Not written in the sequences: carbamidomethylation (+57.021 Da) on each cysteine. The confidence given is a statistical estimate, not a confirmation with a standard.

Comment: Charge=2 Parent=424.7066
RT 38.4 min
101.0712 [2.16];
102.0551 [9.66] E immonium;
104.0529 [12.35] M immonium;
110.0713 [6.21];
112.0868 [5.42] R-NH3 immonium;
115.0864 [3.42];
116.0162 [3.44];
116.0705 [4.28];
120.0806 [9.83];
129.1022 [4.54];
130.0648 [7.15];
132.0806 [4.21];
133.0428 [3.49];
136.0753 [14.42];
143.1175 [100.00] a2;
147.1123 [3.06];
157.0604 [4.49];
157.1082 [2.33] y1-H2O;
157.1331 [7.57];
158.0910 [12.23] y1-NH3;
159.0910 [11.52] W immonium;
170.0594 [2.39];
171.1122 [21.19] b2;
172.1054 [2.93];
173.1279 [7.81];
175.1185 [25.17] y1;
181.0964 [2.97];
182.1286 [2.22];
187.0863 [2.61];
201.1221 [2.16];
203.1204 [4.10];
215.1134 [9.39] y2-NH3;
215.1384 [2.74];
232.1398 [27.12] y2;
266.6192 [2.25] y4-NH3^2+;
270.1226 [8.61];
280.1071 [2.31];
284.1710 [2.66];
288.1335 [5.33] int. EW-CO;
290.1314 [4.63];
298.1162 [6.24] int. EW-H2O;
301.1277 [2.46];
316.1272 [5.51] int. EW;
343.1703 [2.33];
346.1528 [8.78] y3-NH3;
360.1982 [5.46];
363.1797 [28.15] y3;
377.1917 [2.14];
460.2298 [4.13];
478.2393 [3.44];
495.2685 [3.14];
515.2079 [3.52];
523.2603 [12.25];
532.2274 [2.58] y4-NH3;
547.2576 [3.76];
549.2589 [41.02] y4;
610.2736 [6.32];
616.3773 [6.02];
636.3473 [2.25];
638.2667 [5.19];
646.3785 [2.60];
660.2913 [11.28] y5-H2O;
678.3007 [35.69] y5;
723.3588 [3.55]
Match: GLEWMGR (99%)
Theoretical neutral mass: 847.4011 Da
Precursor error: -2.8 ppm
Bonds covered: 5 of 6
From protein: Immunoglobulin heavy variable 5-10-1 (IGHV5-10-1, A0A0J9YXX1)
Residues: 63-69
Taxon: Homo sapiens
Neutral mass: 847.399 Da
Residues whose order the peaks leave open: G1-L2
Another precursor seems to contribute: RYGTCIYQGR, 3+, precursor 425.21. Ions: y3 (360.1982), b3 (377.1917), b4 (478.2393), y4 (523.2603), y5 (636.3473), b5 (638.2667)

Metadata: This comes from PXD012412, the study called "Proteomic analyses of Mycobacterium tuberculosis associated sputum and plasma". Species in the dataset: Mycobacterium tuberculosis and Homo sapiens. The sample: extract: FASP tryptic digest. The proteins were cleaved with trypsin. Precursors were fragmented using HCD; instrument: Q Exactive.